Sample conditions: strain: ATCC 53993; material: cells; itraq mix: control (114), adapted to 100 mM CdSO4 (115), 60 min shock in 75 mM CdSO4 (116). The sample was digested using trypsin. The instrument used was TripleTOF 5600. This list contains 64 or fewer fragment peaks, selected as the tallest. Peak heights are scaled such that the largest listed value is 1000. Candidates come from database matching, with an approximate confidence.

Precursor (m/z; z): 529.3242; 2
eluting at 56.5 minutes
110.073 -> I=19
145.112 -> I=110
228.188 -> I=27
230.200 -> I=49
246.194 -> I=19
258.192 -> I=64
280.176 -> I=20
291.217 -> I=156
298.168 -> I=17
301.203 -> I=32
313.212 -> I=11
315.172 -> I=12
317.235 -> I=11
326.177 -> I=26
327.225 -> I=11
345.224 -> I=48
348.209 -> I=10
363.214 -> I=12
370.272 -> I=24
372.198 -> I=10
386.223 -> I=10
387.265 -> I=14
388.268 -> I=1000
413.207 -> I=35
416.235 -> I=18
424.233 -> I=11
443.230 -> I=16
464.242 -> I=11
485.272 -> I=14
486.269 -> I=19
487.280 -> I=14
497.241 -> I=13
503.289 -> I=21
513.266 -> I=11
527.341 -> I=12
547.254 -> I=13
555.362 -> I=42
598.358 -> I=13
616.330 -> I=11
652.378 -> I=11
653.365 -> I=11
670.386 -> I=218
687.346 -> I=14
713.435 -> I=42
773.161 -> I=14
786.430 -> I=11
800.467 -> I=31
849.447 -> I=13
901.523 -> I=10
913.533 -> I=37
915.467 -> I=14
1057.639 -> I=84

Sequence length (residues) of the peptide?
The peptide is 7 residues long.

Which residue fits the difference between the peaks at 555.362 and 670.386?
The distance between the peaks is 115.024, which fits the residue mass of aspartate (D), 115.027.

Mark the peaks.
y1 = 291.217 | y2 = 388.268 | y3 = 503.289 | y5 = 713.435 | y6 = 800.467 | b1 = 258.192 | b2 = 345.224 | b4 = 555.362 | b5 = 670.386 | y3-17 = 486.269 | y4-18 = 598.358 | y5-18^2 = 348.209 | b5-18 = 652.378 | a1 = 230.200 | a2 = 317.235

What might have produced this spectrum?
#1 [+144.1021]-LSPIDPK[+144.1021] (very high, 99%)

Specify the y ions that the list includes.
y1, y2, y3, y5 and y6.